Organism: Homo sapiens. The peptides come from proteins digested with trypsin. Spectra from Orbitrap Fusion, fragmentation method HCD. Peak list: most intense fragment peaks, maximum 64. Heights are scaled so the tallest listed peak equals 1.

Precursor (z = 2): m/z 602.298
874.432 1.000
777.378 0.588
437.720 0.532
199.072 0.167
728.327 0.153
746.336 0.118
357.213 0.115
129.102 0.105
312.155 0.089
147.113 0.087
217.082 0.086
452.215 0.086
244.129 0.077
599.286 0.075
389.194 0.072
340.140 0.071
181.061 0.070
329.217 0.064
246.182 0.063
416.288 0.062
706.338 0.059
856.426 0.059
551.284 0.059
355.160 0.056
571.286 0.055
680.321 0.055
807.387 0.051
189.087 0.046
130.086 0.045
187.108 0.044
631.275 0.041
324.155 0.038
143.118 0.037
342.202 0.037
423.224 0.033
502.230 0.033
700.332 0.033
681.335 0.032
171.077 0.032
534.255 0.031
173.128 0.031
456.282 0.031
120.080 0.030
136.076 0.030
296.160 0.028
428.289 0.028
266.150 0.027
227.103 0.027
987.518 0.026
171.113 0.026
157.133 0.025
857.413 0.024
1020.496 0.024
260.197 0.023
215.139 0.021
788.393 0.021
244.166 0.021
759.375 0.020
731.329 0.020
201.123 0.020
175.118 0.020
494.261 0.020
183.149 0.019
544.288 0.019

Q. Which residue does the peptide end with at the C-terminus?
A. Lysine, written K.

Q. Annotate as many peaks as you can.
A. 874.432 y7, 777.378 y6, 437.720 y7(2+), 199.072 b2-H2O, 728.327 int PPEQFE, 129.102 y1-H2O, 312.155 b3-H2O, 147.113 y1, 217.082 b2, 452.215 int PPEQ, 599.286 int PPEQF, 389.194 y6(2+), 856.426 y7-H2O, 551.284 y4, 355.160 int PEQ, 680.321 y5, 189.087 a2, 130.086 y1-NH3, 631.275 int PEQFE, 324.155 int PPE, 423.224 y3, 502.230 int PEQF, 534.255 y4-NH3, 173.128 int SL-CO, 120.080 immonium F, 227.103 int PE, 987.518 y8, 857.413 y7-NH3, 759.375 y6-H2O, 201.123 int SL, 494.261 y8(2+)

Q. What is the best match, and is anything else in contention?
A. ESLPPEQFEK
Confidence in the match: 99%

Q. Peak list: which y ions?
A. y1, y3, y4, y5, y6, y7 and y8.

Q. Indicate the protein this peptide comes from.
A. Peroxisomal biogenesis factor 19 (PEX19, P40855), residues 208 to 217.

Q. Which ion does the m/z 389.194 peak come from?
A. At m/z 389.194 the ion is y6(2+), which denotes the last 6 residues (PEQFEK), charge 2+.

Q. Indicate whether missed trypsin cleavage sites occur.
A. No missed cleavages.